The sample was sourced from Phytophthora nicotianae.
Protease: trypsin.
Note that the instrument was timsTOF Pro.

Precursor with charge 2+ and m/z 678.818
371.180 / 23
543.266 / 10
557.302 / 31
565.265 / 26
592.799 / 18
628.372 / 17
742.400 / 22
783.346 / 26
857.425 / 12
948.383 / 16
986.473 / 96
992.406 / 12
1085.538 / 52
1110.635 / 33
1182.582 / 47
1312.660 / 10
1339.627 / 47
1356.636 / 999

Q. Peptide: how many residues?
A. 11 residues in total.

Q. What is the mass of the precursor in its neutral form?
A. 1355.621 Da, which is the difference m/z − 1.00728 multiplied by 2.

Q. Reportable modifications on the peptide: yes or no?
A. The answer is yes: propionamide on C1.

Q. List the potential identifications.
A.
1. C[+71.0371]PVEDNAWVPR | very likely

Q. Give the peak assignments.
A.
precursor 1356.636
y8 986.473
y9 1085.538
y10 1182.582
b3 371.180
y6 742.400
y7 857.425
y9^2+ 543.266